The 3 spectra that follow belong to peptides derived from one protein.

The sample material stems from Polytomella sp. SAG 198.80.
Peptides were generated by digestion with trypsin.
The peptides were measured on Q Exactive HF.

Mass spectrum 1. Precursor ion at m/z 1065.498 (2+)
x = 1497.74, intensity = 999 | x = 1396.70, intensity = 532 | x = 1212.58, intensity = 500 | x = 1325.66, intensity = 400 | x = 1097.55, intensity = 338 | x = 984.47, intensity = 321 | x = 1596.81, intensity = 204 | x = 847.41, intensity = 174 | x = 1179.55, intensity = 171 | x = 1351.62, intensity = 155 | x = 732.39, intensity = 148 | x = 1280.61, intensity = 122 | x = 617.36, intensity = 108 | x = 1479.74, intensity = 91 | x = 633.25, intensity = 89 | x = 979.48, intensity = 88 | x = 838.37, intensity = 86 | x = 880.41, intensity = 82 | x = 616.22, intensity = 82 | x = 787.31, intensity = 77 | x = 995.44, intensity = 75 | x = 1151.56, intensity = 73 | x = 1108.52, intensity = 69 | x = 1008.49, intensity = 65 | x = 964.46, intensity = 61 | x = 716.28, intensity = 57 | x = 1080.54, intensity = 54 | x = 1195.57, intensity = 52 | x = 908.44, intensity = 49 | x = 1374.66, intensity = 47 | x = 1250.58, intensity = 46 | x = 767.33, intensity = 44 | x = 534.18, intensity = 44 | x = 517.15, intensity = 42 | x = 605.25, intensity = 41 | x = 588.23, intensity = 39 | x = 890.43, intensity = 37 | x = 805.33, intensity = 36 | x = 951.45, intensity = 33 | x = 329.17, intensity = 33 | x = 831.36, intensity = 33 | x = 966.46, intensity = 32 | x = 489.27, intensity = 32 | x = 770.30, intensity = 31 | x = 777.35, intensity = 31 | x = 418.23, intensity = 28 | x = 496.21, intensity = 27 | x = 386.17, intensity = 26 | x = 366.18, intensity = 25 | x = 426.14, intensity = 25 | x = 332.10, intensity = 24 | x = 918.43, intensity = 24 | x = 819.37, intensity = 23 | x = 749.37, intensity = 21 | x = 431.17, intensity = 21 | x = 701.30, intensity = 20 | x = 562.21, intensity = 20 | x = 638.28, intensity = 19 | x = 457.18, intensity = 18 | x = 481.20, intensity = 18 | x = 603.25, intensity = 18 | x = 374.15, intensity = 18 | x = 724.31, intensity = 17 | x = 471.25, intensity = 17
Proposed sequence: AMGC(cam)NVTAIDIHDDKAAEAK
Estimated probability: 99%
Assigned peaks:
int. GC(cam)N	332.10
int. DIH	366.18
int. C(cam)NV	374.15
y4	418.23
int. GC(cam)NV	431.17
y5-H2O	471.25
int. DIHD	481.20
y5	489.27
int. HDDK	496.21
b5-NH3	517.15
b5	534.18
a6	605.25
b6-NH3	616.22
y6	617.36
b6	633.25
b7-H2O	716.28
y7	732.39
y14^2	749.37
b8-H2O	787.31
b8	805.33
y8	847.41
y18^2	964.46
y9-H2O	966.46
y9	984.47
y10-NH3	1080.54
y10	1097.55
y11-NH3	1195.57
y11	1212.58
y12	1325.66
y13	1396.70
y14-H2O	1479.74
y14	1497.74
y15	1596.81

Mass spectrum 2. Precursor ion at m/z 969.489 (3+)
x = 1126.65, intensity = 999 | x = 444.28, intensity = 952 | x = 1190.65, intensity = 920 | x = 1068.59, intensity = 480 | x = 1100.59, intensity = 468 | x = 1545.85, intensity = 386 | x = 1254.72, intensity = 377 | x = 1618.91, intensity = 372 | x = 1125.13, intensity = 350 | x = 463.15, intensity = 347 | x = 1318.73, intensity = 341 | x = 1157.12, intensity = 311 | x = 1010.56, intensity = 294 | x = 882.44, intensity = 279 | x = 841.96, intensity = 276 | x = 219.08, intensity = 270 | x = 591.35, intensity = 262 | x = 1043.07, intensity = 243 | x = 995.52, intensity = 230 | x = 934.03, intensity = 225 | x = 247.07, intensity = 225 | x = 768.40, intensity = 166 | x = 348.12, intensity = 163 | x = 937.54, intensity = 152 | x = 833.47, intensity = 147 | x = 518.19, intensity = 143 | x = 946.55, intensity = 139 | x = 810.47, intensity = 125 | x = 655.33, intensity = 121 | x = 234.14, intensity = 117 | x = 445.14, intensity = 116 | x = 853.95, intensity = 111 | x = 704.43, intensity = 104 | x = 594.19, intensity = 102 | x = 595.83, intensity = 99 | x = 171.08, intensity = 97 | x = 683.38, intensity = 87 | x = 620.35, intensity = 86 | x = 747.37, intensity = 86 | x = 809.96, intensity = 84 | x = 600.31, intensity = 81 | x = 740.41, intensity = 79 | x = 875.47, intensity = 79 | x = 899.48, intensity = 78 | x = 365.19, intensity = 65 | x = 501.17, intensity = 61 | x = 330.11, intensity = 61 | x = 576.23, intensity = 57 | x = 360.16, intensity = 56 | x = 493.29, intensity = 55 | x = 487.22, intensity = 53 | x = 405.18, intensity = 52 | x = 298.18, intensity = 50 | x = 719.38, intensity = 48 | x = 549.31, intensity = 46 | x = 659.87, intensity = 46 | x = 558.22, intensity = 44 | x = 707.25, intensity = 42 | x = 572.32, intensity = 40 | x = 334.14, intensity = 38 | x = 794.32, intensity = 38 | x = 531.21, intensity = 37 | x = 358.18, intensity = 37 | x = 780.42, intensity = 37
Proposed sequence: DMTDMLDFAALHNIKPM(ox)IELFPLSK
Estimated probability: 99%
Assigned peaks:
a2	219.08
y2	234.14
b2	247.07
int. PLS	298.18
b3-H2O	330.11
int. DFA	334.14
b3	348.12
int. PM(ox)I	358.18
int. DML	360.16
int. LHN	365.19
int. DFAA	405.18
y4	444.28
b4-H2O	445.14
b4	463.15
int. PM(ox)IE	487.22
int. HNIK	493.29
y5	591.35
b5	594.19
y10^2	595.83
int. PM(ox)IEL	600.31
y11^2	659.87
y6	704.43
int. PM(ox)IELF	747.37
y14-CH4SO^2	809.96
y14-CH4SO^2 M+1	810.47
y7	833.47
y14^2	841.96
y16^2	934.03
y8	946.55
y18^2	1043.07
y19-CH4SO^2	1068.59
y19^2	1100.59
y20-CH4SO^2	1125.13
y10-CH4SO	1126.65
y20^2	1157.12
y10	1190.65
y11	1318.73
y13	1545.85

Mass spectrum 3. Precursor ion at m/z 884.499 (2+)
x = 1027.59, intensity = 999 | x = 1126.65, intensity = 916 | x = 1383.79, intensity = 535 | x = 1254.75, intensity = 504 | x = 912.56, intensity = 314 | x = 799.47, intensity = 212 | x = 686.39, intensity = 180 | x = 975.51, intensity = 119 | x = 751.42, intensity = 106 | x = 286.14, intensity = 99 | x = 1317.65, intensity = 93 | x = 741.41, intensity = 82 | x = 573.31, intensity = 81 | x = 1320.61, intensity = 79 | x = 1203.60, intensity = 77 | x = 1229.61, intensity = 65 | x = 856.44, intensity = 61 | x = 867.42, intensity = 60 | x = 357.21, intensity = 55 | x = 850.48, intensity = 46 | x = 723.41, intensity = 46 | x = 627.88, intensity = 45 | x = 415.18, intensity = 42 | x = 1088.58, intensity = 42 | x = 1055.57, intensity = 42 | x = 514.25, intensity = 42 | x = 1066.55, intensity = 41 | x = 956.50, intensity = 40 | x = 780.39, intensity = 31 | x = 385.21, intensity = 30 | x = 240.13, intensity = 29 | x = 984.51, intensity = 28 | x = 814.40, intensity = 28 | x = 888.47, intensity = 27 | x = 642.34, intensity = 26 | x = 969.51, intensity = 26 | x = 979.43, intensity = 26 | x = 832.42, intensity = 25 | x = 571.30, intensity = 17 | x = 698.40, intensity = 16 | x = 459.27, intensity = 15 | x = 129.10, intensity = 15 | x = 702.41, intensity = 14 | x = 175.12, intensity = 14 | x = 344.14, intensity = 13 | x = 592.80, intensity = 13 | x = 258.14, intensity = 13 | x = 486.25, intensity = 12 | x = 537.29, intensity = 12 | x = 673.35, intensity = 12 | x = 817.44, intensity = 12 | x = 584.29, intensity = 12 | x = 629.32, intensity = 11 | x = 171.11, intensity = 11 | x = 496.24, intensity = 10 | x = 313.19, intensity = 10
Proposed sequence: VADVEKVDLIINAAAAR
Estimated probability: 99%
Assigned peaks:
b2	171.11
y1	175.12
a3	258.14
b3	286.14
int. DVE	344.14
a4	357.21
b4	385.21
int. ADVE	415.18
y5	459.27
a5	486.25
b5-H2O	496.24
b5	514.25
y6	573.31
y12^2	627.88
b6	642.34
y7	686.39
b7-H2O	723.41
b7	741.41
y8	799.47
b8	856.44
y9	912.56
y10	1027.59
y11	1126.65
y12	1254.75
y13	1383.79

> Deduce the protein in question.
Alcohol dehydrogenase-like C-terminal domain-containing protein (PPAR00522_LOCUS15429, A0A7S0V6N0, Polytomella parva).

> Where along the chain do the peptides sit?
AMGCNVTAIDIHDDKAAEAK (9-28), VADVEKVDLIINAAAAR (46-62), DMTDMLDFAALHNIKPMIELFPLSK (114-138).

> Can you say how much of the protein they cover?
62 out of 140 residues (44%).